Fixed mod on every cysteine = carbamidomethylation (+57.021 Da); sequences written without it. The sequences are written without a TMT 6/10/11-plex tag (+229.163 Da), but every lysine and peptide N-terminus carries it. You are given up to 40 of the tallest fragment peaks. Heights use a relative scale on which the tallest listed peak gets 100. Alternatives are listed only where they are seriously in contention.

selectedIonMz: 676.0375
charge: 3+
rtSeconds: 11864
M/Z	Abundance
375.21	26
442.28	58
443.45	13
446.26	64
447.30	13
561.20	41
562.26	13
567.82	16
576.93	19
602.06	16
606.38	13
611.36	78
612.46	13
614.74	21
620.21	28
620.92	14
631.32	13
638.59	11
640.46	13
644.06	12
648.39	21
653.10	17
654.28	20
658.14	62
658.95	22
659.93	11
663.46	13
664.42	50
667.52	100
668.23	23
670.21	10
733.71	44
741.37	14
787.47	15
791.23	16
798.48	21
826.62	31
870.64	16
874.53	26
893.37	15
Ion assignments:
* 611.36 = b10-H2O^2
* 446.26 = y4
* 442.28 = b2
* 733.71 = b12^2
* 561.20 = y5
* 826.62 = b14^2
* 375.21 = y3
* 874.53 = y8
* 614.74 = y11^2
* 798.48 = b6
* 576.93 = b9^2
* 567.82 = b9-H2O^2
* 787.47 = y7
* 741.37 = b5
* 443.45 = b2 iso1
* 562.26 = y5 iso1
* 447.30 = y4 iso1
* 670.21 = precursor-H2O^3
Putative peptide: LVPDSGPEQSLLDASLR [firm]
Molecular formula: C85[13C]4H149N22[15N]O30
Calculated monoisotopic mass: 2025.0945 Da
Error: -1.9 ppm
Explained intensity: 50%
Bond coverage: 8 of 16
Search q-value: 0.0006
Protein: Formimidoyltransferase-cyclodeaminase (Ftcd, O88618)
Location: 325-341
Termini: one end was not made by the enzyme
Stretches of unproven order: L1-V2, P3-S5, P7-Q9, S15-R17

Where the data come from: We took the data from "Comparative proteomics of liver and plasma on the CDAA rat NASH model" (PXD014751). Species: Rattus norvegicus. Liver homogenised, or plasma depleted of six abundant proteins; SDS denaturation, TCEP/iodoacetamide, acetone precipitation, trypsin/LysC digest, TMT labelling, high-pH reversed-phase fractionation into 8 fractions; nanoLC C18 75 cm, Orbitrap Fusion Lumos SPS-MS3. Proteins were digested with trypsin. Instrument and fragmentation method: Orbitrap Fusion Lumos, CID. Fragments were measured at unit resolution, so match them within 0.5 m/z.